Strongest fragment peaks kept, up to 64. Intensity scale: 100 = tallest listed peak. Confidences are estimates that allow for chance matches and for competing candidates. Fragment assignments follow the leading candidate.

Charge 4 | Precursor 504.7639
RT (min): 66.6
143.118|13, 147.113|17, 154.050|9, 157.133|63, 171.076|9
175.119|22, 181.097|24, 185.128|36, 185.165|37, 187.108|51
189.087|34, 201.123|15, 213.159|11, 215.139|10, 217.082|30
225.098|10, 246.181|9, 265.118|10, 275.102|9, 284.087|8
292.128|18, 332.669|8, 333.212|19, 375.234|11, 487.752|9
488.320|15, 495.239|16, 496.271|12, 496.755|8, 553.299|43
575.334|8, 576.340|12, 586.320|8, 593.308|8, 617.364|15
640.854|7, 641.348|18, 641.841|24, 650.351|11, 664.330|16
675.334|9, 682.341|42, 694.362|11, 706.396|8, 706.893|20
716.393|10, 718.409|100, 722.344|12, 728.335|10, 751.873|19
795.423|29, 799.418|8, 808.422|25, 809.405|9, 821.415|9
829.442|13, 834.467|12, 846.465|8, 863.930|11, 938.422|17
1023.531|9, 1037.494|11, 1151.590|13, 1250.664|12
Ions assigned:
ion	m/z
y1	147.113
y2	333.212
y3	496.271
y4	553.299
y5	682.341
y6	795.423
y8	1023.531
y9	1151.590
y10	1250.664
y11++	694.362
y12++	751.873
y13++	808.422
b2	185.128
y5-H2O	664.330
y5-H2O++	332.669
y13-H2O++	799.418
y14-H2O++	863.930
a2	157.133
Possible peptides:
1. LASELDHVQEVLEGYK(cm)K (prob. 70%)
2. something else (prob. 30%)
Measured neutral mass: 2015.026 Da

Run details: This sample is of Homo sapiens origin. Enzymatic digestion was performed using trypsin. Instrument = Q Exactive; fragmentation = HCD.